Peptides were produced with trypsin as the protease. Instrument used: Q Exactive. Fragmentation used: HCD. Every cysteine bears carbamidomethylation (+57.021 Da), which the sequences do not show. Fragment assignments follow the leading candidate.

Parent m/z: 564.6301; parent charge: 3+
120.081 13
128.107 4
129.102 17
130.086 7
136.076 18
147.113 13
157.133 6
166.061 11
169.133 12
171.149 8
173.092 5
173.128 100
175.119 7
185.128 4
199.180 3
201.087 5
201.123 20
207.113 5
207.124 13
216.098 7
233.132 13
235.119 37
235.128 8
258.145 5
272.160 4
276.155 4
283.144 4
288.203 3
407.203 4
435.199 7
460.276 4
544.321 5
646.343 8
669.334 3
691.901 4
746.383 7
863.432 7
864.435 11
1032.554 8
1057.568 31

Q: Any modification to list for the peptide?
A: Nope.

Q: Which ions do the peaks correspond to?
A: 147.113: y1 +K; 276.155: y2 +E; 460.276: y4 +AL; 1057.568: y9; 646.343: y11^2 +PH; 746.383: y13^2 +AE; 201.123: b2 +SL; 272.160: b3 +A; 129.102: y1-H2O; 130.086: y1-NH3; 258.145: y2-H2O; 173.128: a2; 157.133: LA-CO internal; 173.092: AE-CO internal; 185.128: LA internal; 201.087: AE internal; 207.124: PH-CO internal; 235.119: PH internal; 435.199: AEPH internal; 669.334: PSWQVA internal

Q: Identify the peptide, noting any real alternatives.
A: SLAEPHPSWQVALEK
ID confidence: 0.99
Lower-ranked matches: n/a

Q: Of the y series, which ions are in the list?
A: y1, y2, y4, y9, y11 and y13.

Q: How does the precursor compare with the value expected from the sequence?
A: The error is +0.4 ppm, given a calculated m/z of 564.6299.

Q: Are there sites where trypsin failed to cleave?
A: None were missed.

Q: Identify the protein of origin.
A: Exported protein (VSAL_II0361, B6EQY5), residues 358 to 372.